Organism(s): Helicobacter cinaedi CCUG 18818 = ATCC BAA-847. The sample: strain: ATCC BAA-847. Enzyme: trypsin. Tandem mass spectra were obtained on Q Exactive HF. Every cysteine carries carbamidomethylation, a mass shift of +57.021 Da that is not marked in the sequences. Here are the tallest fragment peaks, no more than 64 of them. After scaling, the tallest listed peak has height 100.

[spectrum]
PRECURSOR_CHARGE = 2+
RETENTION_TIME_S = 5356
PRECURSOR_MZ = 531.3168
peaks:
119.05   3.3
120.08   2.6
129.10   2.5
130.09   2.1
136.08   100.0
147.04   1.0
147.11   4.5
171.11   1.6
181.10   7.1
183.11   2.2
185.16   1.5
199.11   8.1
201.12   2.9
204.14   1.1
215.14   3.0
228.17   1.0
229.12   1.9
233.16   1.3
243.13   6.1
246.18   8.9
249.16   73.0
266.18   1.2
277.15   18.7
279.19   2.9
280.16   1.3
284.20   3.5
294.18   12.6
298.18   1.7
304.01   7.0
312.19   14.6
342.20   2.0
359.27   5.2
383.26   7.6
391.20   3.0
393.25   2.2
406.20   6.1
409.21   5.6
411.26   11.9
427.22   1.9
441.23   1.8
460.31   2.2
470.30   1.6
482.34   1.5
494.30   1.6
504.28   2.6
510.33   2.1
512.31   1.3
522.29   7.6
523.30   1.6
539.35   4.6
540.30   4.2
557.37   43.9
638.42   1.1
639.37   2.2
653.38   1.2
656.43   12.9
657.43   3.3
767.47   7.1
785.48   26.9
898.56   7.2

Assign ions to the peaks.
y1 +K	147.11
y2 +V	246.18
y3 +I	359.27
y4 +T	460.31
y5 +P	557.37
y5++	279.19
y6 +V	656.43
y7 +E	785.48
y8 +L	898.56
b2 +YL	277.15
b3 +E	406.20
y1-H2O	129.10
y1-NH3	130.09
y2-H2O	228.17
y5-H2O	539.35
y6-H2O	638.42
y7-H2O	767.47
a2	249.16
int. PT-CO	171.11
int. PT-H2O	181.10
int. PT	199.11
int. EV-CO	201.12
int. TI	215.14
int. EV	229.12
int. LE	243.13
int. VPT-H2O	280.16
int. PTI-H2O	294.18
int. VPT	298.18
int. PTI	312.19
int. LEV	342.20
int. VPTI	411.26
int. EVPT	427.22
imm Y	136.08

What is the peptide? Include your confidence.
  YLEVPTIVK	99%

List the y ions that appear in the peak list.
y1, y2, y3, y4, y5, y6, y7 and y8.

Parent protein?
Tol-Pal system beta propeller repeat protein TolB (tolB, A0AAI8MJC0), residues 205 to 213.

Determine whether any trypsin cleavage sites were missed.
No missed sites.